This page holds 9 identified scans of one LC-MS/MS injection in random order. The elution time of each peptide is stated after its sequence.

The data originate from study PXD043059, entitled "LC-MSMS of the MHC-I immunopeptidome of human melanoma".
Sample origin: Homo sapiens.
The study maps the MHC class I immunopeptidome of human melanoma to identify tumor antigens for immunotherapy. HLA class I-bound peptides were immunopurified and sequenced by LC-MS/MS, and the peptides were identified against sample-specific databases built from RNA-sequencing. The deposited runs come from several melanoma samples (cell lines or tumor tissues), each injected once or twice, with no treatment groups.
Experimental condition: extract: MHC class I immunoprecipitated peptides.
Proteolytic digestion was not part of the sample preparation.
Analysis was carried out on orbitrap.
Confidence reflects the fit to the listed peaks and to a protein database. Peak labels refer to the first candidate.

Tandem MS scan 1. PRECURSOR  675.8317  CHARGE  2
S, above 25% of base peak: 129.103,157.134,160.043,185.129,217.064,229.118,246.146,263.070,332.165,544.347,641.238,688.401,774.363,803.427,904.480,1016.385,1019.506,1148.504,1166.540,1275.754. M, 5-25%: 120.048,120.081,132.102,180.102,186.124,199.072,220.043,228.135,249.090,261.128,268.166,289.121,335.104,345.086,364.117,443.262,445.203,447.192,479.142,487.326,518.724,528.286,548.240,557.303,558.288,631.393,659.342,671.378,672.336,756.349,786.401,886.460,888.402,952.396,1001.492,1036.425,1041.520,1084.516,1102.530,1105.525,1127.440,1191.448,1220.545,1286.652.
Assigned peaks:
* 132.102 = y1
* 157.134 = a2
* 185.129 = b2
* 186.124 = int GK
* 228.135 = y2-H2O
* 229.118 = y2-NH3
* 246.146 = y2
* 261.128 = int LM[Oxidation]
* 263.070 = int M[Oxidation]D
* 268.166 = b3-CH4SO
* 332.165 = b3
* 364.117 = int M[Oxidation]DT
* 447.192 = b4
* 479.142 = int M[Oxidation]DTD
* 487.326 = y4
* 544.347 = y5
* 548.240 = b5
* 671.378 = y7-NH3
* 688.401 = y7
* 786.401 = y8-NH3
* 803.427 = y8
* 886.460 = y9-H2O
* 904.480 = y9
* 1001.492 = y10-H2O
* 1019.506 = y10
* 1041.520 = b11-CH4SO
* 1105.525 = b11
* 1166.540 = y11
Rank 1: ALM[Oxidation]DTDGSGKLNL (0.99)
Recorded at 56.4 min

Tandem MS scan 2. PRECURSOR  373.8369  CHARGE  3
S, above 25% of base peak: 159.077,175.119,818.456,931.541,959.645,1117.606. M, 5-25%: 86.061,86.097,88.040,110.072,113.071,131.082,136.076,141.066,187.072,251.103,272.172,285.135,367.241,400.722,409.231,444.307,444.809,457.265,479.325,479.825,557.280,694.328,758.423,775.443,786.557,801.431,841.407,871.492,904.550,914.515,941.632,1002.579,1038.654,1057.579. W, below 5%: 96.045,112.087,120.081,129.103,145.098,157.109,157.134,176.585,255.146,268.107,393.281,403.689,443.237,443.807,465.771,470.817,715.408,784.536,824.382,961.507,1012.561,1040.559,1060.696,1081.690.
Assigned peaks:
* 88.040 = a1
* 110.072 = immonium H
* 112.087 = immonium R-NH3
* 120.081 = immonium F
* 136.076 = immonium Y
* 157.109 = y1-H2O
* 175.119 = y1
* 251.103 = a2
* 255.146 = y2-NH3
* 272.172 = y2
* 443.237 = y4
* 557.280 = y5
* 824.382 = y7-NH3
* 841.407 = y7
Rank 1: DYFHNGNPR (0.99)
Recorded at 32.6 min

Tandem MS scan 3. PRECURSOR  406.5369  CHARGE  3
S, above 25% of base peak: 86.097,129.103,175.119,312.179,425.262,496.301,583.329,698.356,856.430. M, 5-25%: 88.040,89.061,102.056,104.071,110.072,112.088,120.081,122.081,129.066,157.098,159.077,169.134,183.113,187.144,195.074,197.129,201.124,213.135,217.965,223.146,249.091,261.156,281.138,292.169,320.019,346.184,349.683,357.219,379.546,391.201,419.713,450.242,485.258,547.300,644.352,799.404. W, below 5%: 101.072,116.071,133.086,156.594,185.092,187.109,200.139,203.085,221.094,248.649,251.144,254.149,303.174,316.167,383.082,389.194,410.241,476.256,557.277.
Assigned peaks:
* 86.097 = immonium L/I
* 88.040 = immonium D
* 110.072 = immonium H
* 112.088 = immonium R-NH3
* 156.594 = y2++
* 159.077 = int GT
* 175.119 = y1
* 185.092 = b2-CH4SO
* 213.135 = y3++
* 221.094 = a2
* 248.649 = y4++
* 249.091 = b2
* 292.169 = y5++
* 312.179 = y2
* 349.683 = y6++
* 391.201 = y7-H2O++
* 419.713 = y8-H2O++
* 425.262 = y3
* 476.256 = y9-H2O++
* 485.258 = y9++
* 496.301 = y4
* 583.329 = y5
* 698.356 = y6
* 799.404 = y7
* 856.430 = y8
Rank 1: M[Oxidation]TIGTDSALHR (0.99)
Recorded at 34.1 min

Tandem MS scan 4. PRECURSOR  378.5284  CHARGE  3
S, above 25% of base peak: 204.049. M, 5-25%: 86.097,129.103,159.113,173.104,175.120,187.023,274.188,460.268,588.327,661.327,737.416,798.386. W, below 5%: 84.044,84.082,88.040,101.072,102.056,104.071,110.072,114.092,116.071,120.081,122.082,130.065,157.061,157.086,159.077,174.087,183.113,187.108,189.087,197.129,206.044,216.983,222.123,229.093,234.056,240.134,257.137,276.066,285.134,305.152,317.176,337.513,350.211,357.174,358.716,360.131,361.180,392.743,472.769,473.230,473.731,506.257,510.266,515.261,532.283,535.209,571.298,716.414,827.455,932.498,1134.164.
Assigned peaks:
* 84.044 = immonium E-H2O
* 84.082 = immonium K-NH3
* 101.072 = immonium Q
* 102.056 = immonium E
* 174.087 = a2
* 175.120 = y1
* 222.123 = y3-NH3++
* 274.188 = y2
* 358.716 = y5++
* 460.268 = y3
* 510.266 = y8++
* 571.298 = y4-NH3
* 588.327 = y4
* 827.455 = y6-H2O
* 932.498 = y7
Rank 1: NSSEKQWVR (0.99)
Recorded at 25.3 min

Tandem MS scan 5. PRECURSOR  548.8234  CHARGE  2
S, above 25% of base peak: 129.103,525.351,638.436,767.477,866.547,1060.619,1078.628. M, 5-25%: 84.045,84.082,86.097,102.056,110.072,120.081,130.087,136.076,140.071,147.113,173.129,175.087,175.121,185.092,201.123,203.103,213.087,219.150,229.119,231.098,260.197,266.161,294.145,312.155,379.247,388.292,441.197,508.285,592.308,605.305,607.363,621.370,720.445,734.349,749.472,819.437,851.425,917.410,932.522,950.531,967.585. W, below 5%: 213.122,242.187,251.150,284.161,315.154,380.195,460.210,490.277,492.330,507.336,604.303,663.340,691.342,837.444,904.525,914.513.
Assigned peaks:
* 84.045 = immonium E-H2O
* 84.082 = immonium K-NH3
* 86.097 = immonium L/I
* 102.056 = a1
* 110.072 = immonium H
* 129.103 = y1-H2O
* 130.087 = y1-NH3
* 147.113 = y1
* 173.129 = int TV-CO
* 201.123 = int TV
* 203.103 = a2
* 213.087 = b2-H2O
* 229.119 = int VE
* 231.098 = b2
* 242.187 = y2-H2O
* 251.150 = int LH
* 260.197 = y2
* 266.161 = int HK
* 312.155 = b3-H2O
* 379.247 = int LHK
* 380.195 = int ELH
* 388.292 = y3
* 441.197 = b4-H2O
* 492.330 = int LHKL
* 508.285 = int ELHK
* 525.351 = y4
* 638.436 = y5
* 691.342 = b6-H2O
* 749.472 = y6-H2O
* 767.477 = y6
* 819.437 = b7-H2O
* 837.444 = b7
* 866.547 = y7
* 932.522 = b8-H2O
* 950.531 = b8
* 967.585 = y8
Rank 1: ETVELHKLK (0.99)
Recorded at 31.0 min

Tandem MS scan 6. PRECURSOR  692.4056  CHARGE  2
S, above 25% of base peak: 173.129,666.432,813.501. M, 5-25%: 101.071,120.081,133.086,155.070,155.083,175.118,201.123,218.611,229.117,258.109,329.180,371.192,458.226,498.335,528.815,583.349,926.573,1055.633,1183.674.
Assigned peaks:
* 101.071 = immonium Q
* 120.081 = immonium F
* 173.129 = a2
* 175.118 = y1
* 201.123 = b2
* 258.109 = int QE
* 329.180 = b3
* 371.192 = int QEL
* 458.226 = b4
* 498.335 = y4
* 583.349 = y10-H2O++
* 666.432 = y6
* 813.501 = y7
* 926.573 = y8
* 1055.633 = y9
* 1183.674 = y10
Rank 1: TVQELFPAPILR (0.99)
Recorded at 88.8 min

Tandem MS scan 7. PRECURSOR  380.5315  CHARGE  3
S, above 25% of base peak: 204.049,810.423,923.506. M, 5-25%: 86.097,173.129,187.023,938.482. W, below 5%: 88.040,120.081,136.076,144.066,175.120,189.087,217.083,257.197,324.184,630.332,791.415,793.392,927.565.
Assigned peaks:
* 86.097 = immonium L/I
* 88.040 = a1
* 136.076 = immonium Y
* 175.120 = y1
* 189.087 = a2
* 217.083 = b2
* 324.184 = y5++
* 630.332 = y5-NH3
* 793.392 = y6-NH3
* 810.423 = y6
* 923.506 = y7
Rank 1: DTIYNTRTR (0.99)
Recorded at 26.5 min

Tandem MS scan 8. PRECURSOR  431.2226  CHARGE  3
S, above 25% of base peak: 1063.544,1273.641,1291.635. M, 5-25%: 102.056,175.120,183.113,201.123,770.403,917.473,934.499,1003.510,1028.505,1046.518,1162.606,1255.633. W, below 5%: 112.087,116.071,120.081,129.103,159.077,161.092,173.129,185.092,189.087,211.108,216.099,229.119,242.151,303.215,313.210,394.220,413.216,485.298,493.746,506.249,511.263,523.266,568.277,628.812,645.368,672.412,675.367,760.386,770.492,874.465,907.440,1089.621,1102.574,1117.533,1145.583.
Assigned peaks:
* 102.056 = a1
* 112.087 = immonium R-NH3
* 120.081 = immonium F
* 175.120 = y1
* 201.123 = a2
* 211.108 = b2-H2O
* 229.119 = b2
* 394.220 = y6++
* 523.266 = y8-H2O++
* 770.403 = y6-NH3
* 917.473 = y7-NH3
* 934.499 = y7
* 1046.518 = y8-NH3
* 1063.544 = y8
* 1117.533 = b9
* 1145.583 = y9-NH3
* 1162.606 = y9
Rank 1: EVEFGRNRER (0.99)
Recorded at 22.4 min

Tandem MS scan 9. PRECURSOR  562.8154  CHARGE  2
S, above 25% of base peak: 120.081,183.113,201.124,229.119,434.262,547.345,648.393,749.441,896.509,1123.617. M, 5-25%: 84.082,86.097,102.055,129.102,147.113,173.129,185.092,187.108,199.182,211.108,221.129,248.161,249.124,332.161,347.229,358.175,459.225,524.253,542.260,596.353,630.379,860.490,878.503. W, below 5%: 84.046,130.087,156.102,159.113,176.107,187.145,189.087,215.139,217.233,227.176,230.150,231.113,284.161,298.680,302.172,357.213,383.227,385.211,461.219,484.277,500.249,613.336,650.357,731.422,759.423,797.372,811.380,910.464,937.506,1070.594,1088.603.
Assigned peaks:
* 84.046 = immonium E-H2O
* 84.082 = immonium K-NH3
* 86.097 = immonium L/I
* 102.055 = a1
* 120.081 = immonium F
* 129.102 = y1-H2O
* 130.087 = y1-NH3
* 147.113 = y1
* 159.113 = int SV-CO
* 187.108 = int SV
* 187.145 = int TL-CO
* 201.124 = a2
* 211.108 = b2-H2O
* 215.139 = int TL
* 221.129 = int FT-CO
* 229.119 = b2
* 230.150 = y2-H2O
* 231.113 = int FT-H2O
* 248.161 = y2
* 249.124 = int FT
* 284.161 = int TLS-H2O
* 302.172 = int TLS
* 347.229 = y3
* 358.175 = b3-H2O
* 434.262 = y4
* 459.225 = b4-H2O
* 547.345 = y5
* 630.379 = y6-H2O
* 648.393 = y6
* 749.441 = y7
* 878.503 = y8-H2O
* 896.509 = y8
Rank 1: EVFTTLSVTK (0.99)
Recorded at 62.3 min